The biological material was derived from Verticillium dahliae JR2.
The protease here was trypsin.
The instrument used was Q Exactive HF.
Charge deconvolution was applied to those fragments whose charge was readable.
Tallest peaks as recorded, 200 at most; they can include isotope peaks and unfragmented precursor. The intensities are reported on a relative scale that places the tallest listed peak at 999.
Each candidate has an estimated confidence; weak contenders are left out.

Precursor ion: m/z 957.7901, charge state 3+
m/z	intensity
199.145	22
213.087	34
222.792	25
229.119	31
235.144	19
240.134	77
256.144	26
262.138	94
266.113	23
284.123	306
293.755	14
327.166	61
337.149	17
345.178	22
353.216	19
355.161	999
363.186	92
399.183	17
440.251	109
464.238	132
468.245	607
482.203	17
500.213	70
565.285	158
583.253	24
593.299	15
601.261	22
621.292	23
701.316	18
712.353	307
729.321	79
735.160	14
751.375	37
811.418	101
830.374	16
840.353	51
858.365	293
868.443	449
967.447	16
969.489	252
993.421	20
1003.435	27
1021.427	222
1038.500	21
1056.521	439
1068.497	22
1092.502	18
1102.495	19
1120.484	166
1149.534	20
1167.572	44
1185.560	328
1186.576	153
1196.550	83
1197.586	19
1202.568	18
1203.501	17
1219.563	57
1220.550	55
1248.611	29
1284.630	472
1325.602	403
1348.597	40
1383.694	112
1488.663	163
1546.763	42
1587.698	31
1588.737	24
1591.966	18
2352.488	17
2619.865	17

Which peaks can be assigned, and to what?
199.145 -> int(VV); 213.087 -> b2; 229.119 -> int(VE); 240.134 -> int(PAA); 262.138 -> y2; 266.113 -> b3-H2O; 284.123 -> b3; 327.166 -> a4; 337.149 -> b4-H2O; 345.178 -> y3-H2O; 353.216 -> int(PAAI); 355.161 -> b4; 363.186 -> y3; 440.251 -> a5; 464.238 -> y4; 468.245 -> b5; 500.213 -> int(PWSE); 565.285 -> y5; 601.261 -> int(PWSET); 712.353 -> y6; 751.375 -> b7; 811.418 -> y7; 868.443 -> y8; 967.447 -> b9; 969.489 -> y9; 1038.500 -> y10-H2O; 1056.521 -> y10; 1068.497 -> b10; 1185.560 -> y11; 1196.550 -> b12; 1202.568 -> y22(2+); 1284.630 -> y12; 1325.602 -> b13; 1383.694 -> y13; 1488.663 -> b14; 1546.763 -> y14

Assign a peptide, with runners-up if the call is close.
DPAAIPWSETGAEYVVESTGVFTTTDK (0.99)

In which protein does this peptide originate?
Glyceraldehyde-3-phosphate dehydrogenase (BJF96_g223, A0A2J8EG89), residues 81 to 107; it is shared, with other genes numbering 6.